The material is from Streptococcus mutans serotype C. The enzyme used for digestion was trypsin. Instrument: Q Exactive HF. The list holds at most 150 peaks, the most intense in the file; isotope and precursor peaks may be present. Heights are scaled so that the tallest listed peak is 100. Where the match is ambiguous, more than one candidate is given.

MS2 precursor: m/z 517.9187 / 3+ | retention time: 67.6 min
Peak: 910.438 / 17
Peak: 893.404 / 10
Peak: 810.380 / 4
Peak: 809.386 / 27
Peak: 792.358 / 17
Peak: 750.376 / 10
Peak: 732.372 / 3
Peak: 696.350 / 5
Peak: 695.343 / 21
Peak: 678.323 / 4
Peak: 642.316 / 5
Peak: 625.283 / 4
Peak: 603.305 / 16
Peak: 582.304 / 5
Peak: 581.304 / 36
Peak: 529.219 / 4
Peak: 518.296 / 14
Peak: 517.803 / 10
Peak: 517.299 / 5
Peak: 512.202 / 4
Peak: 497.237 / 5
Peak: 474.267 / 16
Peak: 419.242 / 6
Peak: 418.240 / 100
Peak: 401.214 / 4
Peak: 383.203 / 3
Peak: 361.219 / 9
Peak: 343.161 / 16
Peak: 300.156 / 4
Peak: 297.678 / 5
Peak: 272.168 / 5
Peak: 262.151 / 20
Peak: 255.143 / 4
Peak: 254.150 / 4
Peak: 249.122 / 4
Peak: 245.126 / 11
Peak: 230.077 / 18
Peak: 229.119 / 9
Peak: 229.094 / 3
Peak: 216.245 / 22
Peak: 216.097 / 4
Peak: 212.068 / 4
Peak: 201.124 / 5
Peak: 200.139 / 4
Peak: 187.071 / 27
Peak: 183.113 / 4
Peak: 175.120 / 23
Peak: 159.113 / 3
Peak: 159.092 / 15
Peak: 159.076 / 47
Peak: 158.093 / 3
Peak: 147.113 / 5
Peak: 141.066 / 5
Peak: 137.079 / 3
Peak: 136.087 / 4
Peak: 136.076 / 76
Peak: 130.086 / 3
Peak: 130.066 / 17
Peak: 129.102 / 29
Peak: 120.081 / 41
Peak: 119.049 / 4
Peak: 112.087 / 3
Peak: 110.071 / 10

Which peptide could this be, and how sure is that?
DAIDNLTNNYGVSR
Estimated probability: 99%

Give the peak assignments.
175.120	y1+
262.151	y2+
361.219	y3+
418.240	y4+
581.304	y5+
695.343	y6+
809.386	y7+
910.438	y8+
187.071	b2+
300.156	b3+
529.219	b5+
642.316	b6+
158.093	y1-NH3+
245.126	y2-NH3+
401.214	y4-NH3+
678.323	y6-NH3+
792.358	y7-NH3+
893.404	y8-NH3+
512.202	b5-NH3+
625.283	b6-NH3+
159.076	a2+
201.124	internal-ID-CO
216.097	internal-TN
229.094	internal-NN
229.119	internal-ID
230.077	internal-DN
343.161	internal-IDN
112.087	imm(R-NH3)
136.076	imm(Y)
137.079	imm(Y) 13C
419.242	y4+ 13C
582.304	y5+ 13C
696.350	y6+ 13C

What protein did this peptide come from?
Serine/threonine-protein kinase StkP (pknB, A0AAX1K050), residues 449 to 462.